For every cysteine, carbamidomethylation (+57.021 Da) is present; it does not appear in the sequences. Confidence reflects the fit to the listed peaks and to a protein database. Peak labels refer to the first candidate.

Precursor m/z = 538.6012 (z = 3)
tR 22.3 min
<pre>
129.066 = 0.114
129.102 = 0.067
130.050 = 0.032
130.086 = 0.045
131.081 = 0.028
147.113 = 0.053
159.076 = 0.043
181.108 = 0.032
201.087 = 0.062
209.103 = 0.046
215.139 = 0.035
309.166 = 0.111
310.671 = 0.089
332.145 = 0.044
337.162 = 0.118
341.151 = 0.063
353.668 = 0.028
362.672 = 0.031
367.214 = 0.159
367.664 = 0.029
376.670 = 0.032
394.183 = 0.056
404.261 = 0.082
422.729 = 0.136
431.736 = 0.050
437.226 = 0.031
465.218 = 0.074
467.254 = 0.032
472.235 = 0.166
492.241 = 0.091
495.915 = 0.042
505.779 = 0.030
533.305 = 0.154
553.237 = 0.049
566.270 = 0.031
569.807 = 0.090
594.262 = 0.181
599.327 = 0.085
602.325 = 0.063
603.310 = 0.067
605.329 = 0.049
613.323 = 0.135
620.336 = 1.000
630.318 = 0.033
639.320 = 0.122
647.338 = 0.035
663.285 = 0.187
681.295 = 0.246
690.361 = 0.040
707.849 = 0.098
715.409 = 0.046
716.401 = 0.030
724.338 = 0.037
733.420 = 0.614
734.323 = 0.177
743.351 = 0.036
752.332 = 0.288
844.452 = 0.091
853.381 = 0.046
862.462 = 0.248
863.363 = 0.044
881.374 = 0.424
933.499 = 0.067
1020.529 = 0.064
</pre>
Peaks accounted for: y1 at 147.113, y3 at 404.261, y4 at 533.305, y5 at 620.336, y5 2+ at 310.671, y6 at 733.420, y6 2+ at 367.214, y7 at 862.462, y7 2+ at 431.736, y8 at 933.499, y8 2+ at 467.254, y9 at 1020.529, y12 2+ at 639.320, y13 2+ at 707.849, y13 3+ at 472.235, y14 3+ at 495.915, b2 at 129.066, b4 at 337.162, b5 at 394.183, b6 at 465.218, b7 at 594.262, b8 at 681.295, b8 2+ at 341.151, b9 at 752.332, b9 2+ at 376.670, b10 at 881.374, y1-H2O at 129.102, y1-NH3 at 130.086, y5-H2O at 602.325, y5-NH3 at 603.310, y6-H2O at 715.409, y7-H2O at 844.452, y7-H2O 2+ at 422.729, y12-H2O 2+ at 630.318, b8-H2O at 663.285, b8-H2O 2+ at 332.145, b9-H2O at 734.323, b9-H2O 2+ at 367.664, b10-H2O at 863.363, a4 at 309.166, a6 at 437.226, a7 at 566.270, a9 at 724.338, a10 at 853.381, internal-SA-CO at 131.081, internal-SA at 159.076, internal-AH-CO at 181.108, internal-AE at 201.087, internal-AH at 209.103
Candidate: GAAHGAESAELSERTK
Match confidence: 0.99
Molecular formula: C65H108N22O26
Calculated mass: 1612.7805 Da
Precursor mass error: +0.8 ppm
Explained intensity: 89%
Cleavages seen: 13 of 15
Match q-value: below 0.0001

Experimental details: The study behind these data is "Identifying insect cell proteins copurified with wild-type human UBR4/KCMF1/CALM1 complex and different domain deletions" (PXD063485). Biological source: Trichoplusia ni. Experimental condition: strain: High Five cells; material: purified recombinant human UBR4/KCMF1/CALM1 complex with copurified insect proteins; extract: HisTrap affinity and size-exclusion purification. The protease used was trypsin. MS instrument: Orbitrap Exploris 480 | fragmentation: HCD.